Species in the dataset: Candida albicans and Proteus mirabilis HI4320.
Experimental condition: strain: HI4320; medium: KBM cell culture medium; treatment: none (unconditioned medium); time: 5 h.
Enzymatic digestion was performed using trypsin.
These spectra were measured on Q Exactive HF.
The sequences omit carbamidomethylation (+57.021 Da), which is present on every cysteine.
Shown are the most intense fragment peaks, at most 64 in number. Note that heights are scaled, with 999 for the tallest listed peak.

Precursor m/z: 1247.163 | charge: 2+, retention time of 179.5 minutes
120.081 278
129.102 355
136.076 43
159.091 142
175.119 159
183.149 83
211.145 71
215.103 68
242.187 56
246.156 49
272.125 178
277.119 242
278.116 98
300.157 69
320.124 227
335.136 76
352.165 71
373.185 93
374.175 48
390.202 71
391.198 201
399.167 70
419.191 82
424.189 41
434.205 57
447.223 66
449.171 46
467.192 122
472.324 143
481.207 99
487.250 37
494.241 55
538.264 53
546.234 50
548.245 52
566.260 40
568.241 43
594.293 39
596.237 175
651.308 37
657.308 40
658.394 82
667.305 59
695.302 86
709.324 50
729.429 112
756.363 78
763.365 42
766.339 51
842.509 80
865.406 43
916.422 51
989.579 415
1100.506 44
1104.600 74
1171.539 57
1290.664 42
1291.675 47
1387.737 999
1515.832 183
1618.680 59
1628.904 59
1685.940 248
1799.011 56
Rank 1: VDGFFEIGLKPWDFLAGELIAR
Confidence: 99%
Mods: none; Molecular formula: C120H177N27O31; Explained intensity: 73%; Cleavages seen: 17 of 21; Source protein: Inositol-1-monophosphatase (suhB, B4EZV1); Location: 200-221; Species: Proteus mirabilis; Precursor neutral mass: 2492.311 Da
Peak identities:
1387.737  y12
989.579  y9
120.081  imm F
1685.940  y15
277.119  internal-FE
320.124  internal-DGF
391.198  a4
1515.832  y13
272.125  b3
175.119  y1
472.324  y4
159.091  imm W
467.192  internal-DGFF
729.429  y7
481.207  internal-GFFE
695.302  b6
658.394  y6
419.191  b4
842.509  y8
1104.600  y10
352.165  internal-GFF
390.202  internal-FEI
399.167  internal-PWD
300.157  internal-EIG
215.103  b2
447.223  internal-FEIG
1628.904  y14
667.305  a6
242.187  internal-LK
1799.011  y16
538.264  a5
548.245  b5-H2O
546.234  internal-PWDF
246.156  y2
865.406  b8
424.189  internal-FFE
566.260  b5